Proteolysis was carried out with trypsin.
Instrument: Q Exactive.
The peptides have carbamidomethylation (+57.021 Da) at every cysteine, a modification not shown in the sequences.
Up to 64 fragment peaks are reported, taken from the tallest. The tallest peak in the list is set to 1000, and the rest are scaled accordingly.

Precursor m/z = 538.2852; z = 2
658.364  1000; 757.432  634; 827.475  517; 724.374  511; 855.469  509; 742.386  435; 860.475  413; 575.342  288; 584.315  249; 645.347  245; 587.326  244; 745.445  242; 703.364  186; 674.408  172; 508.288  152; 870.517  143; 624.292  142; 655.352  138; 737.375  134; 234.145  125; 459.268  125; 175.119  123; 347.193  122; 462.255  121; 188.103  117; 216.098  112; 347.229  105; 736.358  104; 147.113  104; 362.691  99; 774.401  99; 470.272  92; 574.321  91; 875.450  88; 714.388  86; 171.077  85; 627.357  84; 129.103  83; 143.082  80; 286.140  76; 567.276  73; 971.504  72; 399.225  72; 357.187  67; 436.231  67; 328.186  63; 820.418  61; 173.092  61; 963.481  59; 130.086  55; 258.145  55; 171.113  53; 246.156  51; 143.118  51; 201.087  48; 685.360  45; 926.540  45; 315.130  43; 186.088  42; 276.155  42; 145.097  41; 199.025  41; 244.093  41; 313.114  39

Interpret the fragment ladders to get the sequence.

Precursor record: m/z 538.2852 | charge 2+ | neutral mass 1074.556 Da.

y series from the C-terminal end, starting value H2O + H+ (19.018):
y1 147.113: +128.095 = K
y2 234.145: +87.032 = S
y3 347.229: +113.084 = L/I
y4 462.255: +115.026 = D
y5 575.342: +113.087 = L/I
y6 674.408: +99.066 = V
y7 745.445: +71.037 = A
y8 860.475: +115.030 = D
Subtracting the last y ion from MH+: 215.09 = maybe N + T, or Q + S; order not shown

Result: [gap 215.09]DAVLDLSK, incomplete where a mass is shown. Read L as L or I.

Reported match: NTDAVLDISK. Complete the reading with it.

NT accounts for the 215.09 gap (calc. 215.091).
Calculated mass 1074.556 Da; observed 1074.556 Da.

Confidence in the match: 0.99
Interpreted peaks:
860.475: y8
575.342: y5
745.445: y7
674.408: y6
234.145: y2
462.255: y4
188.103: a2
216.098: b2
347.229: y3
147.113: y1
129.103: y1-H2O
130.086: y1-NH3
313.114: b3-H2O
Apparently also in the isolation window: RAELNASLVAQNVAR [z=3] - y1 175.119, y2 246.156, b3 357.187, y4 459.268, b4 470.272, b5 584.315, y5 587.326, b6 655.352, y6 658.364, b7 742.386, y7 757.432, b8 855.469, y8 870.517